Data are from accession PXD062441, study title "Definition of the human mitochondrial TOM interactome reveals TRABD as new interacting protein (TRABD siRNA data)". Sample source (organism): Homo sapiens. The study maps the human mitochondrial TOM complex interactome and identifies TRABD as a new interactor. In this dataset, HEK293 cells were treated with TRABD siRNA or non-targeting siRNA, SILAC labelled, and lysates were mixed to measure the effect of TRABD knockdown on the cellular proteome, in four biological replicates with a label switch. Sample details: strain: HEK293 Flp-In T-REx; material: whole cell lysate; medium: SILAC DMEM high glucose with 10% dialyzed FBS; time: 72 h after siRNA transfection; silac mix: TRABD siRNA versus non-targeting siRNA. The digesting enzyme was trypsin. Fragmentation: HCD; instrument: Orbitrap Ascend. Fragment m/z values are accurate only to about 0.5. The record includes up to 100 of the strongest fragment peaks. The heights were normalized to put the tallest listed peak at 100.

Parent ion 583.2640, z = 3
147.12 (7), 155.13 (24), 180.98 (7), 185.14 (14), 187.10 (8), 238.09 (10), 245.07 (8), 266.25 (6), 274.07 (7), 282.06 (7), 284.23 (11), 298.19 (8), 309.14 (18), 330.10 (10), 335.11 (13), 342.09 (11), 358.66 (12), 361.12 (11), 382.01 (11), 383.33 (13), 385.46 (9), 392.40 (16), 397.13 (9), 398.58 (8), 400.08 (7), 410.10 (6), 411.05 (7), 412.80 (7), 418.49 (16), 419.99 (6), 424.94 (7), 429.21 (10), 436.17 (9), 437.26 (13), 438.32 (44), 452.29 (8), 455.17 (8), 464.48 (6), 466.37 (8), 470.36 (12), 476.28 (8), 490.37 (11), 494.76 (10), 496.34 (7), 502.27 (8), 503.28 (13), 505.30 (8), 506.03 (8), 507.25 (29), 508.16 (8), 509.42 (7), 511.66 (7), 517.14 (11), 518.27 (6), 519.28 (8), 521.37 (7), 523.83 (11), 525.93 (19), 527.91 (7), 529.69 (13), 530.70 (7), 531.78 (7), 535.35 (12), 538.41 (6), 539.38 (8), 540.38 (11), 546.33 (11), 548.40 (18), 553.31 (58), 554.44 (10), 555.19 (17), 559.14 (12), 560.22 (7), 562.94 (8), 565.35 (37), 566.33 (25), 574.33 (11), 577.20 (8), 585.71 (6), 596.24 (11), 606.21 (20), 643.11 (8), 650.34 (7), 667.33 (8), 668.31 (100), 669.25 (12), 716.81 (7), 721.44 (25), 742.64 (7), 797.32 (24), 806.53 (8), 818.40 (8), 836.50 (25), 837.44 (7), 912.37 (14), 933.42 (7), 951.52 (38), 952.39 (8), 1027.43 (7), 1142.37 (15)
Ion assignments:
y1	155.13
y3	392.40
y4	507.25
y6	721.44
y7	836.50
y8	951.52
y8²⁺	476.28
b2	238.09
b3	309.14
b4	438.32
b5	553.31
b6	668.31
b8	912.37
b9	1027.43
b10	1142.37
y7-H2O	818.40
y8-H2O	933.42
b6-H2O	650.34
b9-H2O²⁺	505.30
b7 or b14²⁺	797.32
y4 13C	508.16
b5 13C	554.44
b6 13C	669.25
y7 13C	837.44
y8 13C	952.39
Peptide: R[Label:13C(6)15N(4)]AAEDDEDDDVDTK[Label:13C(6)15N(2)]K[Label:13C(6)15N(2)]
Reliability: high
Alternative assignments: none
Modifications: a heavy SILAC label on R1, a heavy SILAC label on K14 and a heavy SILAC label on K15 | Chemical formula: C49[13C]18H108N12[15N]8O33 | Calculated mass: 1746.7754 Da | Intensity explained: 41% | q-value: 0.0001 | Protein's organism: Homo sapiens | Order not fixed by the main ion series: R1-A2, T13-K14